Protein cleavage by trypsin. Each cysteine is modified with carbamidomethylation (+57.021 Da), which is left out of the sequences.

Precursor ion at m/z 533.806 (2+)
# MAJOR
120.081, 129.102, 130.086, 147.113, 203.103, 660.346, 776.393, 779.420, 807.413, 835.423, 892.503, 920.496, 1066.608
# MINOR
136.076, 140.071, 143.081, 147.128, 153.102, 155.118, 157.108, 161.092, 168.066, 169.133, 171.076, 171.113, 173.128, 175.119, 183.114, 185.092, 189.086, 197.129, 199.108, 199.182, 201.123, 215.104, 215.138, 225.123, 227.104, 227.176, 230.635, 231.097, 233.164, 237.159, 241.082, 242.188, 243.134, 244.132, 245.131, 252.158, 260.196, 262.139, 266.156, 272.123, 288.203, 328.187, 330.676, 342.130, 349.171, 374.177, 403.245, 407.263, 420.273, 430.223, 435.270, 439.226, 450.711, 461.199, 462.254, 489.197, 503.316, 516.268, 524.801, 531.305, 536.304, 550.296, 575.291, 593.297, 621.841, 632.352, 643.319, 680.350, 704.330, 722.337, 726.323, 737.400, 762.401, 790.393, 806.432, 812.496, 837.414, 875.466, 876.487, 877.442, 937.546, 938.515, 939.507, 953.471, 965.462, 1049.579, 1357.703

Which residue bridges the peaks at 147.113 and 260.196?
Measured gap 113.083 versus residue mass 113.084: a match to leucine or isoleucine (L/I).

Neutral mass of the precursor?
Subtract 1.00728 from the m/z and multiply the result by 2: 1065.597 Da.

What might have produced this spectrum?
{"RVFQEFIK": 0.99}

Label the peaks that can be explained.
| m/z | ion |
|---|---|
| 120.081 | Imm-F |
| 129.102 | y1-H2O+ |
| 130.086 | y1-NH3+ |
| 147.113 | y1+ |
| 242.188 | y2-H2O+ |
| 260.196 | y2+ |
| 266.156 | b4++ |
| 330.676 | b5++ |
| 403.245 | b3+ |
| 407.263 | y3+ |
| 524.801 | precursor-H2O++ |
| 531.305 | b4+ |
| 536.304 | y4+ |
| 632.352 | a5+ |
| 643.319 | b5-NH3+ |
| 660.346 | b5+ |
| 779.420 | a6+ |
| 790.393 | b6-NH3+ |
| 807.413 | b6+ |
| 892.503 | a7+ |
| 920.496 | b7+ |
| 1066.608 | precursor+ |